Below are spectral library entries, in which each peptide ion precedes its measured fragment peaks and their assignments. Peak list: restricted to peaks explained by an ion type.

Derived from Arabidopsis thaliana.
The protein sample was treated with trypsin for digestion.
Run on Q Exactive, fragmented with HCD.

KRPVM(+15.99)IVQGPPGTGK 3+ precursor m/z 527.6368
- 127.09 14 = int(GP-CO)
- 129.10 61 = y_1-H2O
- 130.09 18 = y_1-NH3
- 147.11 45 = y_1
- 155.08 16 = int(GP)
- 169.13 16 = int(PV-CO)
- 173.09 11 = y_4-NH3++
- 186.12 10 = y_2-H2O
- 197.13 24 = int(PV)
- 204.13 20 = y_2
- 228.13 12 = int(VQ)
- 278.66 14 = y_6++
- 306.17 24 = b_5-NH3++
- 314.68 45 = b_5++
- 362.19 26 = y_8-H2O++
- 362.71 20 = b_6-NH3++
- 371.23 52 = b_6++
- 412.24 16 = b_7-NH3++
- 420.76 21 = b_7++
- 459.26 33 = y_5
- 476.28 11 = b_8-NH3++
- 556.31 62 = y_6
- 595.31 11 = y_7-H2O
- 611.33 14 = b_5-NH3
- 613.33 100 = y_7
- 628.35 40 = b_5
- 723.38 24 = y_8-H2O
- 724.36 99 = y_8-NH3
How sure: 99%

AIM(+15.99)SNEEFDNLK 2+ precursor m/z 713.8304
- 120.08 16 = imm. F
- 129.10 36 = y_1-H2O
- 130.09 12 = y_1-NH3
- 147.11 30 = y_1
- 157.13 100 = a_2
- 185.13 68 = b_2
- 200.14 9 = int(NL-CO)
- 228.13 8 = int(NL)
- 235.07 22 = int(M(+15.99)S)
- 260.20 13 = y_2
- 261.13 9 = int(IM(+15.99))
- 268.17 10 = b_3-CH4SO
- 332.16 36 = b_3
- 349.12 9 = int(M(+15.99)SN)
- 374.24 27 = y_3
- 489.27 20 = y_4
- 589.77 10 = y_10-CH4SO++
- 612.76 9 = y_10-H2O++
- 613.26 11 = y_10-NH3++
- 621.77 10 = y_10++
- 636.33 36 = y_5
- 765.38 34 = y_6
- 876.40 9 = y_7-H2O
- 894.42 29 = y_7
- 1008.46 28 = y_8
- 1077.47 10 = y_9-H2O
- 1078.47 15 = y_9-NH3
- 1095.49 77 = y_9
- 1178.54 17 = y_10-CH4SO
- 1242.53 27 = y_10
How sure: 99%

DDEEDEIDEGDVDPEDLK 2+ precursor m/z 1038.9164
- 129.10 3 = y_1-H2O
- 130.09 3 = y_1-NH3
- 147.11 6 = y_1
- 227.07 3 = int(DE-H2O)
- 231.06 14 = b_2
- 241.08 4 = int(EE-H2O)
- 245.08 14 = int(DE)
- 259.09 7 = int(EE)
- 260.20 10 = y_2
- 342.09 3 = b_3-H2O
- 342.13 7 = int(DPE)
- 356.11 10 = int(DEE-H2O)
- 358.16 4 = int(DEI)
- 360.10 22 = b_3
- 374.12 14 = int(DEE)
- 375.22 7 = y_3
- 457.16 4 = int(DPED)
- 471.14 8 = b_4-H2O
- 489.14 17 = b_4
- 503.16 4 = int(EEDE)
- 583.30 5 = y_5-H2O
- 586.16 11 = b_5-H2O
- 601.32 100 = y_5
- 604.17 15 = b_5
- 705.22 3 = a_6
- 715.20 11 = b_6-H2O
- 716.34 25 = y_6
- 733.21 28 = b_6
- 815.41 12 = y_7
- 828.29 5 = b_7-H2O
- 846.30 8 = b_7
- 930.44 6 = y_8
- 987.46 30 = y_9
- 1098.49 4 = y_10-H2O
- 1116.51 15 = y_10
- 1214.50 3 = y_11-NH3
- 1231.53 49 = y_11
- 1344.61 16 = y_12
- 1473.65 5 = y_13
- 1588.68 8 = y_14
How sure: 99%

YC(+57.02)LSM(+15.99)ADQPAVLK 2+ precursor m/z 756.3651
- 129.10 12 = y_1-H2O
- 130.09 9 = y_1-NH3
- 136.08 58 = imm. Y
- 147.11 18 = y_1
- 169.10 5 = int(PA)
- 171.11 3 = int(AV)
- 201.12 6 = int(LS)
- 235.07 4 = int(SM(+15.99))
- 246.13 12 = int(C(+57.02)L-CO)
- 260.20 31 = y_2
- 268.17 8 = int(PAV)
- 274.12 8 = int(C(+57.02)L)
- 296.11 22 = a_2
- 324.10 100 = b_2
- 359.26 10 = y_3
- 361.15 5 = int(C(+57.02)LS)
- 430.30 3 = y_4
- 437.18 14 = b_3
- 506.21 5 = b_4-H2O
- 508.19 3 = int(C(+57.02)LSM(+15.99))
- 524.22 5 = b_4
- 527.35 56 = y_5
- 538.28 4 = y_10++
- 638.38 17 = y_6-NH3
- 655.41 14 = y_6
- 770.44 19 = y_7
- 841.47 30 = y_8
- 924.52 11 = y_9-CH4SO
- 985.38 6 = b_8
- 988.51 18 = y_9
- 1011.55 34 = y_10-CH4SO
- 1058.52 3 = y_10-NH3
- 1075.54 51 = y_10
- 1124.63 27 = y_11-CH4SO
- 1188.63 35 = y_11
How sure: 99%

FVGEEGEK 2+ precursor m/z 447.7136
- 120.08 100 = imm. F
- 129.10 8 = y_1-H2O
- 130.09 4 = y_1-NH3
- 147.11 9 = y_1
- 159.08 2 = int(GE-CO)
- 187.07 8 = int(GE)
- 219.15 77 = a_2
- 247.14 11 = b_2
- 258.14 3 = y_2-H2O
- 276.16 3 = y_2
- 298.10 3 = int(GEE-H2O)
- 316.11 4 = int(GEE)
- 333.18 15 = y_3
- 373.14 2 = int(GEEG)
- 444.21 4 = y_4-H2O
- 462.22 14 = y_4
- 591.26 2 = y_5
- 630.27 3 = y_6-H2O
- 648.28 98 = y_6
- 747.35 20 = y_7
How sure: 99%

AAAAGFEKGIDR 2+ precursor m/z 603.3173
- 120.08 27 = imm. F
- 143.08 38 = b_2
- 158.09 14 = y_1-NH3
- 175.12 100 = y_1
- 200.10 19 = int(AAG)
- 214.12 59 = b_3
- 315.17 30 = int(EKG)
- 334.14 12 = int(GFE)
- 460.25 26 = y_4
- 461.24 33 = y_8++
- 496.76 43 = y_9++
- 532.28 45 = y_10++
- 567.80 23 = y_11++
- 588.35 22 = y_5
- 717.39 23 = y_6
- 864.45 16 = y_7
- 921.48 60 = y_8
- 992.50 28 = y_9
- 1063.56 20 = y_10
How sure: 99%